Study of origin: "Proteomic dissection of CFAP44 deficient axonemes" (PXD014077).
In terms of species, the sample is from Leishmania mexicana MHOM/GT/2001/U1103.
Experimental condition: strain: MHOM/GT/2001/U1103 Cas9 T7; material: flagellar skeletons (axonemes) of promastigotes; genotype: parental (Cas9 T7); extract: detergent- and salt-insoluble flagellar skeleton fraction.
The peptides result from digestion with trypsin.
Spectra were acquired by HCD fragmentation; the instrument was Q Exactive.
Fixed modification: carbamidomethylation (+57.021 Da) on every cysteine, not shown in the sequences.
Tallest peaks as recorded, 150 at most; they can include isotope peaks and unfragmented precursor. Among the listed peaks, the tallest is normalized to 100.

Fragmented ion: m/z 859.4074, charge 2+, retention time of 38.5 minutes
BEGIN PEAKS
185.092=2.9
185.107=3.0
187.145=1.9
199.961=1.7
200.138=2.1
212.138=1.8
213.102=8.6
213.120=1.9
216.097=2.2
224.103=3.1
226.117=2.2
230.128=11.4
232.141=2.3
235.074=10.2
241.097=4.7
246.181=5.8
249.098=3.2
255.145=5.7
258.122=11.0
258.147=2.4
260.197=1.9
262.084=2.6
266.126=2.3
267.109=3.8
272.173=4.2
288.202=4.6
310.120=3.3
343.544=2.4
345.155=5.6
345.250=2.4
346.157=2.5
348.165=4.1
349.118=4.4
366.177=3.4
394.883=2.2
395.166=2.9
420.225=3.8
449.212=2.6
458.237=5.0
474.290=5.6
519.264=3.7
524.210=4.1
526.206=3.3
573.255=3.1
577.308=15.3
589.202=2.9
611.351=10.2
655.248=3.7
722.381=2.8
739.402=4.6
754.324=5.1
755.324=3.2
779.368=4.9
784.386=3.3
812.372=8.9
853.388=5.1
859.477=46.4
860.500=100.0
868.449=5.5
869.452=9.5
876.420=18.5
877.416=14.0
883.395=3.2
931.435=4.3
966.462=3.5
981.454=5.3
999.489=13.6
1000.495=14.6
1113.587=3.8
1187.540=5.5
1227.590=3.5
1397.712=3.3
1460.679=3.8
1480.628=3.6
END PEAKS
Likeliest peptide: WASM(ox)NLMEQHEVVK, probability 99%
Chemical formula: C74H116N20O23S2
Monoisotopic mass: 1716.7964 Da
Precursor error: +2.3 ppm
Matched intensity: 25%
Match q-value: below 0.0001
Species: Leishmania mexicana
Measured neutral mass: 1716.800 Da
Stretches of unproven order: W1-A2, M4-L6, V13-K14
Peak identities:
| m/z | ion |
|---|---|
| 230.13 | a2+ |
| 246.18 | y2+ |
| 258.12 | b2+ |
| 345.16 | b3+ |
| 345.25 | y3+ |
| 346.16 | b3+ isotope |
| 348.17 | internal HEV-H2O |
| 349.12 | internal SM(ox)N |
| 366.18 | internal HEV |
| 395.17 | internal EQH |
| 474.29 | y4+ |
| 524.21 | internal EQHE |
| 526.21 | internal MEQH |
| 589.20 | b5-NH3+ |
| 611.35 | y5+ |
| 722.38 | y6-NH3+ |
| 739.40 | y6+ |
| 868.45 | y7+ |
| 999.49 | y8+ |
| 1000.50 | y8+ isotope |
| 1460.68 | y12+ |